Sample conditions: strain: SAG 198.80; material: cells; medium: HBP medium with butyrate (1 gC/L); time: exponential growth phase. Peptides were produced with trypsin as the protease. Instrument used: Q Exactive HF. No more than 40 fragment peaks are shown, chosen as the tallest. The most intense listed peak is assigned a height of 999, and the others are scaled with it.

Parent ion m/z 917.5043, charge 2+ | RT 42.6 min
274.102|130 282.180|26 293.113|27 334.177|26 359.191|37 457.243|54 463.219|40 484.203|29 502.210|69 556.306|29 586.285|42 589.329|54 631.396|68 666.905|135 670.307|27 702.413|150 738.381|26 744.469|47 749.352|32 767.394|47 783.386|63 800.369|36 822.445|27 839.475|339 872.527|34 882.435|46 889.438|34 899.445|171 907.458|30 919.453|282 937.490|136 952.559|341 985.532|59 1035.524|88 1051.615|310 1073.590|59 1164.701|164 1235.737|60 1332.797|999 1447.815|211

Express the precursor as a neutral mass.
From (m/z − 1.00728) × 2 we get 1832.994 Da.

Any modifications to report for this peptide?
No modifications to list.

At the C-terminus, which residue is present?
Lysine, symbol K.

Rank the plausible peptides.
* TGDIDPALVLHLQNSLK - 99%

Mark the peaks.
589.329 (y(5)), 702.413 (y(6)), 839.475 (y(7)), 952.559 (y(8)), 1051.615 (y(9)), 1164.701 (y(10)), 1235.737 (y(11)), 1332.797 (y(12)), 666.905 (y(12)++), 1447.815 (y(13)), 274.102 (b(3)), 502.210 (b(5)), 670.307 (b(7)), 783.386 (b(8)), 822.445 (y(7)-NH3), 484.203 (b(5)-H2O), 282.180 (PAL internal), 631.396 (PALVLH internal)

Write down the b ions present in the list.
b3, b5, b7 and b8.

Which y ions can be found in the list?
y5, y6, y7, y8, y9, y10, y11, y12 and y13.

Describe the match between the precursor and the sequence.
Error -3.0 ppm vs. calculated m/z 917.5071.